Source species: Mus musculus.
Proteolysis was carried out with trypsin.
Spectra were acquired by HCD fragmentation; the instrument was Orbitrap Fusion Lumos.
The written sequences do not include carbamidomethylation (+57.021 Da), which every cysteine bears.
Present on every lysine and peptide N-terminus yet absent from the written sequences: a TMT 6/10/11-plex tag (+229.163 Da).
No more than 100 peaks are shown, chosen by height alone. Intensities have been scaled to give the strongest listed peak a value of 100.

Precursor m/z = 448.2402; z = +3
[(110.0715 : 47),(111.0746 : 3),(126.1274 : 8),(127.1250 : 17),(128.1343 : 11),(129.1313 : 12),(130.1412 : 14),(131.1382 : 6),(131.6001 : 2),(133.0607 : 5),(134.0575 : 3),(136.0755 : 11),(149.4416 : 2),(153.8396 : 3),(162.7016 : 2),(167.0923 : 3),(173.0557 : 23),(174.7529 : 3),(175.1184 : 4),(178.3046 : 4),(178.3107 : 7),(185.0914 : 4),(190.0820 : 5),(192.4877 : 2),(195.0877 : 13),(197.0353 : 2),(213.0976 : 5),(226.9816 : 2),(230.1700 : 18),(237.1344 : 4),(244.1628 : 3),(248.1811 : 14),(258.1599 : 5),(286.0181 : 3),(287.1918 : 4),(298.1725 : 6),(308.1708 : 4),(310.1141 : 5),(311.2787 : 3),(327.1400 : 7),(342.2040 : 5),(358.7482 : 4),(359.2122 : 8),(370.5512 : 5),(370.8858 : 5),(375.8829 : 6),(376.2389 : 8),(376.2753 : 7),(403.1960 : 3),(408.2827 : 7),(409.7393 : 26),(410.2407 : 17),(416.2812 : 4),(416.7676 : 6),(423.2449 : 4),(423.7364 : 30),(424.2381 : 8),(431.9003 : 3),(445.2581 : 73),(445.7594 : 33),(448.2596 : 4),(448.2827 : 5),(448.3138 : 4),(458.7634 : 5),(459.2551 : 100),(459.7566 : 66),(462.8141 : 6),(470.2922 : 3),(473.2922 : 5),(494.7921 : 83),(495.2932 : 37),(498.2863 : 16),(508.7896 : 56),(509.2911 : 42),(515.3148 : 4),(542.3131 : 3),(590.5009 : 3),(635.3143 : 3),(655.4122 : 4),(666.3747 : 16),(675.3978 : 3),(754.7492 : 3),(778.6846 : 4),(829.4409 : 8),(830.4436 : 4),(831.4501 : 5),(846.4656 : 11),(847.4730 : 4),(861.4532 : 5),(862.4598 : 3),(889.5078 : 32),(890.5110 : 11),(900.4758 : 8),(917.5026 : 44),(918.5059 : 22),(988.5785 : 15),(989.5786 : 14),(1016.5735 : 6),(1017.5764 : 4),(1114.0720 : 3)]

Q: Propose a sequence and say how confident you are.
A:
1. ERPAYAVHGN [0.99]

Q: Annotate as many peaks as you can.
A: 459.2551 b6(2+); 459.7566 b6(2+) M+1; 508.7896 b7(2+); 110.0715 immonium H; 917.5026 b6; 509.2911 b7(2+) M+1; 889.5078 a6; 423.7364 b5(2+); 173.0557 y2-NH3; 918.5059 b6 M+1; 230.1700 intact tag; 127.1250 tag reporter; 498.2863 b2-NH3; 666.3747 b4-NH3; 988.5785 a7; 989.5786 a7 M+1; 130.1412 tag reporter; 195.0877 int. HG; 129.1313 tag reporter; 128.1343 tag reporter; 890.5110 a6 M+1; 136.0755 immonium Y; 846.4656 b5; 126.1274 tag reporter; 424.2381 b5(2+) M+1; 359.2122 b1; 829.4409 b5-NH3; 900.4758 b6-NH3; 327.1400 y3; 298.1725 b3-NH3(2+); 131.1382 tag reporter; 1016.5735 b7; 133.0607 y1; 258.1599 b2(2+); 190.0820 y2; 310.1141 y3-NH3; 342.2040 b4(2+); 515.3148 b2; 830.4436 b5-NH3 M+1; 1017.5764 b7 M+1; 847.4730 b5 M+1; 237.1344 int. VH; 308.1708 int. AVH; 111.0746 immonium H M+1; 403.1960 int. PAYA; 167.0923 int. HG-CO

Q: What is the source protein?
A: Coatomer subunit alpha (Copa, Q8CIE6), residues 322 to 331.